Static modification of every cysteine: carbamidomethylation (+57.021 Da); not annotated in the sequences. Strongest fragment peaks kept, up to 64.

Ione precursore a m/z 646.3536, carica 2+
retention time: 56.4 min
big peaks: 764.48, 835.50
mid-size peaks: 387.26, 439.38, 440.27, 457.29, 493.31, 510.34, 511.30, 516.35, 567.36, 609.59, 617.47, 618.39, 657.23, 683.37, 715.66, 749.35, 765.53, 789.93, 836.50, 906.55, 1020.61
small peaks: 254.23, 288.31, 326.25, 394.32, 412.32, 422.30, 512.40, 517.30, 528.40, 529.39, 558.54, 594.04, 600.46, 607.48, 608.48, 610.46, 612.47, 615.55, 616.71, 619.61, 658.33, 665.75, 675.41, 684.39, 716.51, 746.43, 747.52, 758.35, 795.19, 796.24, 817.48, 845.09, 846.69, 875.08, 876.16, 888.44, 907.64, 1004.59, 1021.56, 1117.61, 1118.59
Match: GTLNAAFTEVLR - high, 99%
Mods: none
Mass error: -0.4 ppm
Explained intensity: 65%
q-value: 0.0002
Fragment ions: 288.31 y2, 387.26 y3, 516.35 y4, 617.47 y5, 764.48 y6, 835.50 y7, 906.55 y8, 1020.61 y9, 567.36 y10 2+, 457.29 b5, 528.40 b6, 675.41 b7, 1004.59 b10, 1117.61 b11, 600.46 y5-NH3, 746.43 y6-H2O, 817.48 y7-H2O, 254.23 b3-H2O, 439.38 b5-H2O, 510.34 b6-H2O, 758.35 b8-H2O, 517.30 y4 iso1, 618.39 y5 iso1, 765.53 y6 iso1, 836.50 y7 iso1, 907.64 y8 iso1, 1021.56 y9 iso1, 1118.59 b11 iso1

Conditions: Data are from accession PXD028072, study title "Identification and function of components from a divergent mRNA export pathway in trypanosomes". The sample was taken from Trypanosoma cruzi Dm28c. Recorded for this sample: strain: Dm28c; genotype: wild type. Proteolysis: trypsin. The peptides were measured on LTQ Orbitrap XL ETD. Fragment tolerance: 0.5 m/z.